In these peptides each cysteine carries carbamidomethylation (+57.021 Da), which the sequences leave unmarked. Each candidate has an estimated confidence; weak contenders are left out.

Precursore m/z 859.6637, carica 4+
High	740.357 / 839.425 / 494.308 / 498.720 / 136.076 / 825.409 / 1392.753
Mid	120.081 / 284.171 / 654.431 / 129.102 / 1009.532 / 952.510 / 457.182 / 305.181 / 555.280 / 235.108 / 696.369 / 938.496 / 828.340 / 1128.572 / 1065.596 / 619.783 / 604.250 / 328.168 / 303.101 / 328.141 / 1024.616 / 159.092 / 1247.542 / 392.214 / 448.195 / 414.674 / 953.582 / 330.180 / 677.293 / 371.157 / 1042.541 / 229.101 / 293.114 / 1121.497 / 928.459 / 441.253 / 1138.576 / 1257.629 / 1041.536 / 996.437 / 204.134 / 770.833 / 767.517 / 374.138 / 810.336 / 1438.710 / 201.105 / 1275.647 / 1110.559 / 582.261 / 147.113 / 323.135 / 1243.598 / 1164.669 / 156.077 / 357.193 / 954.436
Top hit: [Carbamyl]-FHEFHSPALEDADFDNKPMVLLVGQYSTGK (99%)
Molecular formula: C155H227N39O48S | Calculated monoisotopic mass: 3434.6241 Da | Error: +0.5 ppm | Bond coverage: 19 of 29 | Precursor neutral mass: 3434.626 Da | Order not fixed by the main ion series: F1-H2, P7-A8, L9-E10, A12-K17, P18-M19, G24-Q25
Peaks accounted for: 147.113 [y1+], 204.134 [y2+], 305.181 [y3+], 392.214 [y4+], 555.280 [y5+], 740.357 [y7+], 839.425 [y8+], 952.510 [y9+], 1065.596 [y10+], 1164.669 [y11+], 1392.753 [y13+], 328.141 [b2+], 457.182 [b3+], 604.250 [b4+], 371.157 [b5++], 828.340 [b6+], 414.674 [b6++], 996.437 [b8+], 498.720 [b8++], 619.783 [b10++], 677.293 [b11++], 129.102 [y1-H2O+], 810.336 [b6-H2O+], 201.105 [PM-CO internal], 229.101 [PM internal], 328.168 [PMV internal], 357.193 [KPM internal], 441.253 [PMVL internal], 120.081 [F immonium], 136.076 [Y immonium]

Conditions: The sample comes from Homo sapiens. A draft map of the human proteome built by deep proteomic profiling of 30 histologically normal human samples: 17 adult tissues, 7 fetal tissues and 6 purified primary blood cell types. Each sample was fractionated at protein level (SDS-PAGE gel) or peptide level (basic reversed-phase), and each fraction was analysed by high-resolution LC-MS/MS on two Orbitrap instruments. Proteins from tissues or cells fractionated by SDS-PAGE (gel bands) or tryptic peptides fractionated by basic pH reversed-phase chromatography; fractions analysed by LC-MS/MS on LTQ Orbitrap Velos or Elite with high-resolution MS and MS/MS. The sample: clinical group: histologically normal; time: adult; material: CD4+ T cells; extract: basic reversed-phase peptide fractionation; method: basic reversed-phase fractionation, LTQ Orbitrap Elite; fraction: 15. The peptides come from proteins digested with trypsin. The experiment used HCD for fragmentation.